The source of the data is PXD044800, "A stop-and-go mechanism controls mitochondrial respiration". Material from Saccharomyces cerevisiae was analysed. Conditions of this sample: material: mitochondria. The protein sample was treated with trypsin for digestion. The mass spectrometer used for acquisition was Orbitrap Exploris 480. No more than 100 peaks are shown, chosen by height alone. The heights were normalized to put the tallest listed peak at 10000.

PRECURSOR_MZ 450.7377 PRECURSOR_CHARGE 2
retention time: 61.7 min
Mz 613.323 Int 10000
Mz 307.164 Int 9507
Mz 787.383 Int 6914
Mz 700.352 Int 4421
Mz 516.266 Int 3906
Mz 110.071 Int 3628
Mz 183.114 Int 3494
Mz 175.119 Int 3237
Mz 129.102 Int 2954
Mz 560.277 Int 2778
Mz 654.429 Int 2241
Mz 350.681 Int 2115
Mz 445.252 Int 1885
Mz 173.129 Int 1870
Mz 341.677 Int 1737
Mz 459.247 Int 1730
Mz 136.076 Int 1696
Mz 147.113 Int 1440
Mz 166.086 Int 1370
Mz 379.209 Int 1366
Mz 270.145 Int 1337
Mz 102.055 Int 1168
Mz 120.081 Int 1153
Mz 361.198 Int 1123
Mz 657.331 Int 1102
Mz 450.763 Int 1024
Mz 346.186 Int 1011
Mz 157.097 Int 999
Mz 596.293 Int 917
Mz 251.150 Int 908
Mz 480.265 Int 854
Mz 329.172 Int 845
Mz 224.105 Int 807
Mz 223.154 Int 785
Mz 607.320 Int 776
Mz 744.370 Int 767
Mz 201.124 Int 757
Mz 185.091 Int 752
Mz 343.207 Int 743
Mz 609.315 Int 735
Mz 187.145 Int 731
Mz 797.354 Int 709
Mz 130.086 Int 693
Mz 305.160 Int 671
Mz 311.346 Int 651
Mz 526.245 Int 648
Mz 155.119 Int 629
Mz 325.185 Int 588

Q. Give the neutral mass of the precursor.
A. Result 899.461 Da; calc: (m/z − 1.00728) × 2.

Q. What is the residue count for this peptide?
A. It contains 8 residues.

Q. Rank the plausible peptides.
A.
1. LSSPGFHR - very high

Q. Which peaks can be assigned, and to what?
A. 175.119 y1 +R; 459.247 y3 +FH; 516.266 y4 +G; 613.323 y5 +P; 307.164 y5 2+; 700.352 y6 +S; 350.681 y6 2+; 787.383 y7 +S; 201.124 b2 +LS; 596.293 y5-NH3; 341.677 y6-H2O 2+; 183.114 b2-H2O; 270.145 b3-H2O; 173.129 a2; 157.097 int SP-CO; 185.091 int SP; 110.071 imm(H); 120.081 imm(F)

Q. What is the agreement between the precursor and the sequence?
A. The theoretical value, m/z 450.7380, yields a relative error of -0.6 ppm.